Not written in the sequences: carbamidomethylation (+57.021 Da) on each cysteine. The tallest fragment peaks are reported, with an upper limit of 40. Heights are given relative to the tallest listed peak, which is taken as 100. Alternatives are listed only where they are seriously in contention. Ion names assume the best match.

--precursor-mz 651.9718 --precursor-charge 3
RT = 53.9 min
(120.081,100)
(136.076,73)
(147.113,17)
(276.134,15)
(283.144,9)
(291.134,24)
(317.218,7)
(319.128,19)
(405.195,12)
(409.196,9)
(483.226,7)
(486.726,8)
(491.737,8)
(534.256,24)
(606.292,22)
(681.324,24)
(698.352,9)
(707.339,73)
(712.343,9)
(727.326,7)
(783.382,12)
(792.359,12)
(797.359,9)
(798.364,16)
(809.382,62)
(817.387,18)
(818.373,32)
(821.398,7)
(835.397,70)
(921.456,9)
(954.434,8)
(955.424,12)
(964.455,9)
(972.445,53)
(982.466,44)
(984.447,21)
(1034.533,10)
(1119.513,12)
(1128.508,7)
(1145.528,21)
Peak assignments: immonium F at 120.08, y6 at 707.34, immonium Y at 136.08, y7 at 835.40, b6 at 809.38, b7 at 972.45, y8 at 982.47, y7-NH3 at 818.37, b5 at 681.32, b4 at 534.26, y5 at 606.29, y9 at 1145.53, y7-H2O at 817.39, y1 at 147.11, int FQ at 276.13, b7-NH3 at 955.42, b6 2+ at 405.20, b8 at 1119.51, b6-NH3 at 792.36, y7-H2O 2+ at 409.20, y8-H2O at 964.46, b7 2+ at 486.73, b7-H2O at 954.43, y8 2+ at 491.74, y3 at 317.22, y8-NH3 2+ at 483.23, y9-NH3 at 1128.51
Sequence: [Acetyl]-KYEAFQYFQTCEAVK (confidence 65%) or another sequence or form (confidence 35%)

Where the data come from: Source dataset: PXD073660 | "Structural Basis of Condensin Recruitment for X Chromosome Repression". Organism: Caenorhabditis elegans. The sample: treatment: BS3 cross-linking; dose: 0.5 mM BS3; extract: in-gel trypsin digest of cross-linked bands. Protein digestion was performed with trypsin. MS instrument: Orbitrap Ascend.